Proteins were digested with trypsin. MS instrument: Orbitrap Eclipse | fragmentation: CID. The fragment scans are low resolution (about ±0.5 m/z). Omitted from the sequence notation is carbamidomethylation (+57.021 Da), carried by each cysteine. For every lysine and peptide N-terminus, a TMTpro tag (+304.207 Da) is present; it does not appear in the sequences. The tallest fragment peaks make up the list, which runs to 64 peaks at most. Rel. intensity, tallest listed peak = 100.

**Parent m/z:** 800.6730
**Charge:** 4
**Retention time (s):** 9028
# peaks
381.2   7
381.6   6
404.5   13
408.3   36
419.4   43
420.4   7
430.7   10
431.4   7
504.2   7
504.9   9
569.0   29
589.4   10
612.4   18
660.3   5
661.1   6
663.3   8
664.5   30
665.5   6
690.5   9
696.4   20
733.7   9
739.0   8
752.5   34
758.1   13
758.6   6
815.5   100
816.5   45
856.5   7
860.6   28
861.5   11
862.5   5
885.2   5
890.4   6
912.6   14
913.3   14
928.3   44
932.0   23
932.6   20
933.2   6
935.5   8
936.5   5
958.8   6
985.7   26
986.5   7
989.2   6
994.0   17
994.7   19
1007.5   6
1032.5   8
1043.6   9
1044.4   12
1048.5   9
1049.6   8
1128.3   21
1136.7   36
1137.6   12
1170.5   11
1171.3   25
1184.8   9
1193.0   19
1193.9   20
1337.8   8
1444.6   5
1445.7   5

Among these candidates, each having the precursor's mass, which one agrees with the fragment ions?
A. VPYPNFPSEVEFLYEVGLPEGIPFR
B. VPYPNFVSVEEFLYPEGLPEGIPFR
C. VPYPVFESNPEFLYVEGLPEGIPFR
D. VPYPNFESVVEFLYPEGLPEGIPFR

Result: C, VPYPVFESNPEFLYVEGLPEGIPFR.

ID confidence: near certain, 99%
Ions assigned: 419.4 = y3 +PFR, 589.4 = y5 +GI, 815.5 = y7 +PE, 408.3 = y7++, 985.7 = y9 +GL, 932.0 = y16++, 989.2 = y17++ +N, 1032.5 = y18++ +S, 1170.5 = y20++ +FE, 404.5 = b1 +V, 664.5 = b3 +PY, 860.6 = b5 +PV, 1007.5 = b6 +F, 569.0 = b7++ +E, 612.4 = b8++ +S, 1337.8 = b9 +N, 912.6 = b13++, 994.0 = b14++ +Y, 1043.6 = b15++ +V, 1193.0 = b18++ +EGL, 1136.7 = b7 or b17++, 420.4 = y3 13C, 665.5 = b3 13C, 816.5 = y7 13C, 861.5 = b5 13C, 986.5 = y9 13C